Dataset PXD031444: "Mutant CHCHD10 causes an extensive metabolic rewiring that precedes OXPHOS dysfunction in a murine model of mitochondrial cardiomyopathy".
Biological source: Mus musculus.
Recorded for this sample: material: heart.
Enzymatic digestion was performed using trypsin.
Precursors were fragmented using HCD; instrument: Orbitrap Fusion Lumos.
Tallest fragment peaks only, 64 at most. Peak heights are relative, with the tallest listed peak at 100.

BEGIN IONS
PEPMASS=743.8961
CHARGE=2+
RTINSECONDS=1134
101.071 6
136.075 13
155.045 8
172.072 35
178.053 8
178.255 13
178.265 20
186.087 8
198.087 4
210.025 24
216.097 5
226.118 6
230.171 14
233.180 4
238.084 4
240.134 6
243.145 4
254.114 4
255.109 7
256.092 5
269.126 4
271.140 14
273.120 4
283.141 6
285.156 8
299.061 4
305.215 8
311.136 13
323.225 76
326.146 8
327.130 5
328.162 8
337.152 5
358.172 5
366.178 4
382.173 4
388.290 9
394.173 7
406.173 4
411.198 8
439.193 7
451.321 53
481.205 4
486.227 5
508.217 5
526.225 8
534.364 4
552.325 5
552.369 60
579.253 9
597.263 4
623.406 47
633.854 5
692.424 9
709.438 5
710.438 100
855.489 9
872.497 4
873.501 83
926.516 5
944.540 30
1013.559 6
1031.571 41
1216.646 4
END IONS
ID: GNVGQSAYSATK[TMTpro] (firm, 99%)
Calculated mass: 1485.7748 Da
Error: +1.9 ppm
Cleavages seen: 10 of 11
From protein: 3-oxoacyl-[acyl-carrier-protein] reductase (Cbr4, Q91VT4)
Location: 140-151
Taxon: Mus musculus
Observed mass: 1485.778 Da
Peak assignments: 101.071 [immonium Q], 136.075 [immonium Y], 155.045 [b2-NH3], 172.072 [b2], 186.087 [int. GQ], 198.087 [int. QS-H2O], 216.097 [int. QS], 243.145 [a3], 254.114 [b3-NH3], 255.109 [int. GQS-H2O], 271.140 [b3], 273.120 [int. GQS], 285.156 [int. VGQ], 305.215 [whole tag], 311.136 [b4-NH3], 328.162 [b4], 439.193 [b5-NH3], 451.321 [y1], 526.225 [b6-NH3], 552.369 [y2], 597.263 [b7-NH3], 623.406 [y3], 692.424 [y4-H2O], 710.438 [y4], 855.489 [y5-H2O], 873.501 [y5], 944.540 [y6], 1013.559 [y7-H2O], 1031.571 [y7], 1216.646 [y9]